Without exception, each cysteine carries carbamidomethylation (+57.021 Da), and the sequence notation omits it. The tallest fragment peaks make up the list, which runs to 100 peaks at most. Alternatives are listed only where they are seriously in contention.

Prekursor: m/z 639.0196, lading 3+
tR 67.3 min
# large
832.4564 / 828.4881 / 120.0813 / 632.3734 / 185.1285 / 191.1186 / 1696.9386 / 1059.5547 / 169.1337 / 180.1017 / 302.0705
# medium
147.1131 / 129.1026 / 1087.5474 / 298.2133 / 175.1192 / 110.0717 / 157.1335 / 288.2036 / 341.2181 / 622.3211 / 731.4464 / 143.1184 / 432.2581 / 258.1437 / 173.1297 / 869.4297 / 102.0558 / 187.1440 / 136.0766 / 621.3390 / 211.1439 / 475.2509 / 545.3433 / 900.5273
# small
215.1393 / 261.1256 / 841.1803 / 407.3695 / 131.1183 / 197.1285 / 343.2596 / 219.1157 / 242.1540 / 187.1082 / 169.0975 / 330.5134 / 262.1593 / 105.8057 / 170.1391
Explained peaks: [(175.1192, "y1"), (288.2036, "y2"), (432.2581, "y4"), (545.3433, "y5"), (632.3734, "y6"), (731.4464, "y7"), (828.4881, "y8"), (1696.9386, "y17"), (219.1157, "b2"), (1087.5474, "b11"), (258.1437, "b5-H2O^2"), (191.1186, "a2"), (1059.5547, "a11"), (102.0558, "E immonium"), (120.0813, "F immonium")]
Proposed peptide: AFSARPLTGGEPVSLGSLR
Probability correct: 90%
Molecular formula: C84H139N25O26
Mass error: +2.4 ppm
Intensity explained: 43%
Protein's organism: Mus musculus
Specificity: one end was not made by the enzyme

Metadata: The sample derives from Mus musculus. Experimental condition: extract: total cell lysate, 1D gel bands. Digestion was done with trypsin. Instrument for these spectra: Q Exactive.